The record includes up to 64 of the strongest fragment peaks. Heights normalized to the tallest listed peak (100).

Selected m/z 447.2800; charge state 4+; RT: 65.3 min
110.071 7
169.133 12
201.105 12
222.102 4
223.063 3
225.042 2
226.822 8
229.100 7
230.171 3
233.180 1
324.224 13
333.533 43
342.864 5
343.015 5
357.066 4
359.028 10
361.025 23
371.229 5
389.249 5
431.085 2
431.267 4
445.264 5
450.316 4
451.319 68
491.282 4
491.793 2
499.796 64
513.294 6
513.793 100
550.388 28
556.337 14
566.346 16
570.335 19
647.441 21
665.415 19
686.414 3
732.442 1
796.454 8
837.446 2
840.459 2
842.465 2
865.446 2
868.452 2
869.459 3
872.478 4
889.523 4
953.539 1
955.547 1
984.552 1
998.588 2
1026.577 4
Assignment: (tmtpro)-IREWHLPVK(tmtpro) (confidence 99%)
Mods: a TMTpro tag on the N-terminus and a TMTpro tag on K9; Elemental formula: C72[13C]14H138N18[15N]4O18; Intensity explained: 47%; Bond coverage: 5 of 8; Source protein: Translation initiation factor IF-2 (infB, Q6MMS6); Residues: 24-32; Stretches of unproven order: I1-W4
Identified fragments: y1 (451.32), y2 (550.39), y3 (647.44), y3++ (324.22), b4 (889.52), b4++ (445.26), b5 (1026.58), b5++ (513.79), b5+++ (342.86), b6++ (570.34), b3-NH3 (686.41), a5 (998.59), imm. H (110.07)

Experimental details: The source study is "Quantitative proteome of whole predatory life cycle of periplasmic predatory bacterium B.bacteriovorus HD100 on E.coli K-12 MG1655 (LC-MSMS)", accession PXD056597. organism=Bdellovibrio bacteriovorus HD100. Peptides were produced with trypsin as the protease. The peptides were measured on Orbitrap Fusion Lumos.